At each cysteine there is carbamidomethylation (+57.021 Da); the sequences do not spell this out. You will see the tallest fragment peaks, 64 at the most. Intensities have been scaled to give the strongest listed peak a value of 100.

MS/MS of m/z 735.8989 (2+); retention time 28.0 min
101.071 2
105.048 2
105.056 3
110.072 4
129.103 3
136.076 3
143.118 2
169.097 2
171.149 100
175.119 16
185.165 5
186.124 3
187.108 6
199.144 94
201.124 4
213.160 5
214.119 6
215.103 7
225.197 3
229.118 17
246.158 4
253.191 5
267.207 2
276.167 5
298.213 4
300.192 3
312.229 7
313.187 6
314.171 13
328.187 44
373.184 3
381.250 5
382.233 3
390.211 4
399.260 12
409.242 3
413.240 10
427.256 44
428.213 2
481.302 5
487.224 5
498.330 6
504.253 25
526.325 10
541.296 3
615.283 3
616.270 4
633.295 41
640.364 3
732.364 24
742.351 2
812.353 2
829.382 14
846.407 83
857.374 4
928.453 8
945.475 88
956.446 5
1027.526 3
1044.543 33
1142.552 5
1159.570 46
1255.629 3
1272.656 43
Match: VVLDVVNVENNTR (0.99)
Modifications: none | Monoisotopic mass: 1469.7838 Da | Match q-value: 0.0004 | Measured neutral mass: 1469.783 Da | Stretches of unproven order: none
What each peak is: 175.119 (y1+); 276.167 (y2+); 390.211 (y3+); 504.253 (y4+); 633.295 (y5+); 732.364 (y6+); 846.407 (y7+); 945.475 (y8+); 1044.543 (y9+); 1159.570 (y10+); 1272.656 (y11+); 199.144 (b2+); 312.229 (b3+); 427.256 (b4+); 526.325 (b5+); 373.184 (y3-NH3+); 487.224 (y4-NH3+); 615.283 (y5-H2O+); 616.270 (y5-NH3+); 829.382 (y7-NH3+); 928.453 (y8-NH3+); 1027.526 (y9-NH3+); 1142.552 (y10-NH3+); 1255.629 (y11-NH3+); 409.242 (b4-H2O+); 171.149 (a2+); 399.260 (a4+); 498.330 (a5+); 185.165 (internal VL-CO); 186.124 (internal VN-CO); 187.108 (internal DV-CO); 201.124 (internal LD-CO); 213.160 (internal VL); 214.119 (internal VN); 215.103 (internal DV); 229.118 (internal LD); 313.187 (internal VVN); 314.171 (internal DVV); 328.187 (internal VLD); 428.213 (internal DVVN)

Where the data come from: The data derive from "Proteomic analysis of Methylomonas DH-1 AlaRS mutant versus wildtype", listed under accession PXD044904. Source species: Methylomonas sp. The study asks why a single-point mutation (L219M) in alanyl-tRNA synthetase raises lactate tolerance in the methanotroph Methylomonas sp. DH-1. Whole-cell proteomes of strains carrying wild-type AlaRS or AlaRS L219M were compared under normal growth and lactate stress. The sample: strain: DH-1; material: cells; medium: nitrate mineral salts medium with 20% methane. Proteins were digested with trypsin. The instrument in this experiment was Q Exactive Plus; ions were fragmented by HCD.